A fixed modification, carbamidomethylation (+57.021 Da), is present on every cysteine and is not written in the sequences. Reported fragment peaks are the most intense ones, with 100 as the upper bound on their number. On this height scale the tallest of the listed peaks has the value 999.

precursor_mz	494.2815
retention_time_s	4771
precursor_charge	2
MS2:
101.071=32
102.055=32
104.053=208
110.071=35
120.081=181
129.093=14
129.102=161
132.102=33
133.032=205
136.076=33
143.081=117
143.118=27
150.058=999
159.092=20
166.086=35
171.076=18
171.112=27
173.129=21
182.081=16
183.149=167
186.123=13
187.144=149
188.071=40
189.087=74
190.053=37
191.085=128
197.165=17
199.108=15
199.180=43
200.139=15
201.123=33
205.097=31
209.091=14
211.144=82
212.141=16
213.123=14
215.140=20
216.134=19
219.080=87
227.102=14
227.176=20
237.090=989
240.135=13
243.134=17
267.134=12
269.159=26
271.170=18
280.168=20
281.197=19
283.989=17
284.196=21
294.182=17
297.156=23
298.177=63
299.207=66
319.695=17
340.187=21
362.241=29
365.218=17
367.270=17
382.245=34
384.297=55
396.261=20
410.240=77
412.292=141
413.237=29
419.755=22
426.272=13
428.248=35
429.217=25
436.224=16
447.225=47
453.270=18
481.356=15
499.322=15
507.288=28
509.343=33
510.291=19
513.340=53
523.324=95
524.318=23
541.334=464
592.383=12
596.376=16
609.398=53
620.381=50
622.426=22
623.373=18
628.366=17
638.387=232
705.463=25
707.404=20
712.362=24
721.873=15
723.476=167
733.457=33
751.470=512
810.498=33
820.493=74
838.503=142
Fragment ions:
y1+: 150.058
y2+: 237.090
y4+: 447.225
b2+: 186.123
b3+: 299.207
b4+: 412.292
b5+: 541.334
b5++: 271.170
b6+: 638.387
b6++: 319.695
b7+: 751.470
b8+: 838.503
b8++: 419.755
y2-H2O+: 219.080
y4-H2O+: 429.217
b3-H2O+: 281.197
b5-H2O+: 523.324
b6-H2O+: 620.381
b7-H2O+: 733.457
b8-H2O+: 820.493
a4+: 384.297
a5+: 513.340
a7+: 723.476
int GL-CO: 143.118
int GL: 171.112
int IS-CO: 173.129
int PI-CO: 183.149
int EP-CO: 199.108
int LI-CO: 199.180
int IS: 201.123
int EP-H2O: 209.091
int PI: 211.144
int IE-CO: 215.140
int EP: 227.102
int LI: 227.176
int IE: 243.134
int PIS-H2O: 280.168
int GLI: 284.196
int PIS: 298.177
int IEP: 340.187
int GLIE: 413.237
int LIEP: 453.270
immonium E: 102.055
immonium M: 104.053
Candidate sequences:
#1 KGLIEPISM (prob. 0.99)
Modifications: none
Chemical formula: C44H78N10O13S
Error: +1.4 ppm
Cleavages seen: 7 of 8
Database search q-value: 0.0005
Protein: Coronin-2B (CORO2B, Q9UQ03)
Residues: 347-355
Specificity: one end was not made by the enzyme
Residues the ladder does not order: K1-G2

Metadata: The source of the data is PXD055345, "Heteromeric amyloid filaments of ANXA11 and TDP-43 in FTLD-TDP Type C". Species sampled: Homo sapiens. Conditions of this sample: material: prefrontal cortex, sarkosyl-insoluble filament extract; clinical group: FTLD-TDP type C; extract: sarkosyl-insoluble, chymotrypsin digest; fraction: 3. Proteins were cut into peptides with chymotrypsin. MS/MS on Q Exactive Plus, fragmentation by HCD.